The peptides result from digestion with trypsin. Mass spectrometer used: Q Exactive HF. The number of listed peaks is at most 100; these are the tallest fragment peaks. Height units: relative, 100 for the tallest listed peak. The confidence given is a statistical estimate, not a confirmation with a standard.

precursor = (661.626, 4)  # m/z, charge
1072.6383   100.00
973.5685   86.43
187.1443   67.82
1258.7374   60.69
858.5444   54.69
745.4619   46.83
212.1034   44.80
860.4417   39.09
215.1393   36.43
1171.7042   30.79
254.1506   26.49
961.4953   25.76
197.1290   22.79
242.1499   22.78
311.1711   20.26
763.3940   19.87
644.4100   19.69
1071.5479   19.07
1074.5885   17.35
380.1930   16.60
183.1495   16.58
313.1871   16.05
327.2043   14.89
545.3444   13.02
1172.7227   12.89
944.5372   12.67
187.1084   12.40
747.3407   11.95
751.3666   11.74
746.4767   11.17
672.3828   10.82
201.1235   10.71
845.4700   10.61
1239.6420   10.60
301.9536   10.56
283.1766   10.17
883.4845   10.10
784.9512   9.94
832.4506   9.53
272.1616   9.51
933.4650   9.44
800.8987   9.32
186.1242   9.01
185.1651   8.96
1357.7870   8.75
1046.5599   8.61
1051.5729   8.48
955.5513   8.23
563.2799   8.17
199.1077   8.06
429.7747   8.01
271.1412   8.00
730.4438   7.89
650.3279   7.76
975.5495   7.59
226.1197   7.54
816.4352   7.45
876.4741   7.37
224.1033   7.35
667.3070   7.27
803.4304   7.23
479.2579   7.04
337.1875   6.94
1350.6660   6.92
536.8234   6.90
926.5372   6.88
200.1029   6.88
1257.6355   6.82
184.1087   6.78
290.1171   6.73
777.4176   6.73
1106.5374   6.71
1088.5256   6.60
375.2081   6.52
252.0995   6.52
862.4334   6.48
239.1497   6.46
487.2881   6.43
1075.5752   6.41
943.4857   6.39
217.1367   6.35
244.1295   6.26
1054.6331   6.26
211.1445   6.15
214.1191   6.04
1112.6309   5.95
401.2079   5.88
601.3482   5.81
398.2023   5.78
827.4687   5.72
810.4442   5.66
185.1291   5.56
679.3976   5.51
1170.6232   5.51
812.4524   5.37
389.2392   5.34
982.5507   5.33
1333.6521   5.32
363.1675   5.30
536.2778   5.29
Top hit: LTGMAFRVPTPNVSVVDLTVRLEK at M+1
Confidence: 0.90
Competing matches: none close
Modified residues: none | Monoisotopic mass: 2641.4625 Da | Intensity explained: 56% | Bonds covered: 15 of 23 | Order not shown by the fragments: L1-T2, M4-R7, P9-T10, P11-N12, L22-K24
Peak assignments: 184.1087: PN-CO internal, 186.1242: NV-CO internal, 187.1084: VS internal, 187.1443: a2, 197.1290: b2-H2O, 199.1077: PT internal, 201.1235: TV internal, 212.1034: PN internal, 214.1191: NV internal, 215.1393: b2, 254.1506: b3-H2O, 272.1616: b3, 290.1171: TGM internal, 311.1711: PNV internal, 389.2392: y3, 398.2023: PNVS internal, 429.7747: y7^2, 487.2881: y8^2, 536.8234: y9^2, 545.3444: y4, 644.4100: y5, 679.3976: y12^2, 745.4619: y6, 777.4176: b7, 784.9512: y14^2, 858.5444: y7, 876.4741: b8, 955.5513: y8-H2O, 973.5685: y8, 1054.6331: y9-H2O, 1072.6383: y9, 1074.5885: b10, 1171.7042: y10, 1258.7374: y11, 1357.7870: y12